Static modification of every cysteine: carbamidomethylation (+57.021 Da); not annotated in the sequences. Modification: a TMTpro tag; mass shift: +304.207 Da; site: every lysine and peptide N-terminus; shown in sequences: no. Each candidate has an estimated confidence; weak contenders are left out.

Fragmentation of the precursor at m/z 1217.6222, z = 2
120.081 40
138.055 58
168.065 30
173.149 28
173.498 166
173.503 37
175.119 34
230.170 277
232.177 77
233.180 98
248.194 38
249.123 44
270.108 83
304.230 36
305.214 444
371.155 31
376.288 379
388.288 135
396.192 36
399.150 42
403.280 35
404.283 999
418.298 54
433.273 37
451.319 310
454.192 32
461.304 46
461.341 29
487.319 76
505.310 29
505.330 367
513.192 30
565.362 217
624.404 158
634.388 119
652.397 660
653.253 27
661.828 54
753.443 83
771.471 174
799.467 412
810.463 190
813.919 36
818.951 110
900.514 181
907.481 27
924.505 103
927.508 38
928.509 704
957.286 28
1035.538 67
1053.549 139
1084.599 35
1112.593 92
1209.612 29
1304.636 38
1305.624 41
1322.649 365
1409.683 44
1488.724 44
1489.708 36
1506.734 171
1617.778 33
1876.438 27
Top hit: VTFFEPSPGDENGTSNK
Estimated confidence: 98%
Mods: only the fixed ones
Molecular formula: C95[13C]14H166N22[15N]4O36
Theoretical neutral mass: 2433.2309 Da
Intensity explained: 82%
Protein match: Double-stranded RNA-binding protein Staufen homolog 1 (Stau1, Q66HP4)
Protein positions: 360-376
Species: Rattus norvegicus
Precursor neutral mass: 2433.230 Da
Assignments: {"y1": 451.319, "y2": 565.362, "y4": 753.443, "y5": 810.463, "y6": 924.505, "y7": 1053.549, "y10": 1322.649, "y10++": 661.828, "y11": 1409.683, "y12": 1506.734, "b1": 404.283, "b2": 505.330, "b3": 652.397, "b4": 799.467, "b5": 928.509, "b7": 1112.593, "y6-NH3": 907.481, "y7-H2O": 1035.538, "y10-H2O": 1304.636, "y10-NH3": 1305.624, "y12-H2O": 1488.724, "y12-NH3": 1489.708, "y13-H2O": 1617.778, "b2-H2O": 487.319, "b3-H2O": 634.388, "a1": 376.288, "a3": 624.404, "a4": 771.471, "a5": 900.514, "a7": 1084.599, "int. TF": 249.123, "int. PGD": 270.108, "int. TFF": 396.192, "int. PGDE": 399.150, "int. PSPGD": 454.192, "int. PGDEN": 513.192, "immonium F": 120.081, "whole tag": 305.214}

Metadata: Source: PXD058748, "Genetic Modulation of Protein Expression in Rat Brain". The sample was obtained from Rattus norvegicus. Conditions of this sample: material: whole brain. enzyme=trypsin. The measurements used Orbitrap Fusion as the mass spectrometer and HCD for fragmentation.